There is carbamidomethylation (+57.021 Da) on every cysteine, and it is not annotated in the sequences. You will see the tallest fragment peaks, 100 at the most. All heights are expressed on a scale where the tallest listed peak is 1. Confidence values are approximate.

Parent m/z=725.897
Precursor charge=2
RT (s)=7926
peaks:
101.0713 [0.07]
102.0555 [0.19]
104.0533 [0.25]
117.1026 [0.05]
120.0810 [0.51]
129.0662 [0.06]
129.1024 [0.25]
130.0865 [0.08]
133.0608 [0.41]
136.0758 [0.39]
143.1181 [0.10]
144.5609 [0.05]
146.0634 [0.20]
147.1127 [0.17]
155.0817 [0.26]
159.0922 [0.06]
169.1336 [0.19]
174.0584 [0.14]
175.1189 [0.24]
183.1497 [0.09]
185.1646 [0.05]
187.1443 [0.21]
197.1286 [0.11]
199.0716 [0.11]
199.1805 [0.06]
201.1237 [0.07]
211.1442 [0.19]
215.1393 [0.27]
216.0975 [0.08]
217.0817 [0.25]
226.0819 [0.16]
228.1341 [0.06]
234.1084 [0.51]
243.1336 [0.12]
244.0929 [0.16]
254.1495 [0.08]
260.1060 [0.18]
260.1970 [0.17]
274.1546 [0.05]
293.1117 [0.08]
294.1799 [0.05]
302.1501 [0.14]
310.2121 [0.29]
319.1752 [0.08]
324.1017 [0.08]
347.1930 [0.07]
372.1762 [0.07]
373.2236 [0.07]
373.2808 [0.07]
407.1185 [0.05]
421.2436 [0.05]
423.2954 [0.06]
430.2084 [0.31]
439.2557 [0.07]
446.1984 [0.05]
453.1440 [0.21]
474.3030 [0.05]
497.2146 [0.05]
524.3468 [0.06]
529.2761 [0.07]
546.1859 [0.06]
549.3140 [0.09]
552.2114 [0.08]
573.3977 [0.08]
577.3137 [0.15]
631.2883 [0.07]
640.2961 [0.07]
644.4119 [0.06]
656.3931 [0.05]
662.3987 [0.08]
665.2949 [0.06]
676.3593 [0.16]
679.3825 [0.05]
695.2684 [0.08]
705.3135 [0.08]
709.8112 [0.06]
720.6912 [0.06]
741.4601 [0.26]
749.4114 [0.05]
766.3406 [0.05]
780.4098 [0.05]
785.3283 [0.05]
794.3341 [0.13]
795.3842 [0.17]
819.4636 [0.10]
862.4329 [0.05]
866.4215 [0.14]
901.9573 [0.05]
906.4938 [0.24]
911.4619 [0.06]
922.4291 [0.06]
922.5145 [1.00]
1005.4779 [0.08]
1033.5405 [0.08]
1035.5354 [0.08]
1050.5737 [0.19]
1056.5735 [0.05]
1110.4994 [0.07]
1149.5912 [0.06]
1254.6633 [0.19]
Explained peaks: 101.07 = Q immonium | 120.08 = F immonium | 136.08 = Y immonium | 169.13 = a2 | 175.12 = y1 | 197.13 = b2 | 254.15 = b3 | 302.15 = int PGF | 430.21 = int PGFQ | 529.28 = b5 | 549.31 = y4 | 662.40 = y5 | 676.36 = y11²⁺ | 922.51 = y7 | 1033.54 = y8-NH3 | 1050.57 = y8 | 1254.66 = y10
Possible sequences: {"VPGFQPYLNFLR": "99%"}
Chemical formula: C71H103N17O16; Cleavages seen: 8 of 11; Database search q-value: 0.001; Protein: Nucleoporin 205 (nup205, A0A8C4H5M1); Order not fixed by the main ion series: P6-Y7, N9-L11

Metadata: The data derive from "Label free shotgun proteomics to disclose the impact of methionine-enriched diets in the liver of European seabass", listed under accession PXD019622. The sample was taken from Dicentrarchus labrax. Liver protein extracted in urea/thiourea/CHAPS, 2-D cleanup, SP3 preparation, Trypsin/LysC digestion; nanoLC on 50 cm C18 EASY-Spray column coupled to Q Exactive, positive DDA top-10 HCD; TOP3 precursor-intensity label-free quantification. Recorded for this sample: material: liver; time: 85 days of feeding. Protein digestion was performed with trypsin. Acquisition was done on Q Exactive.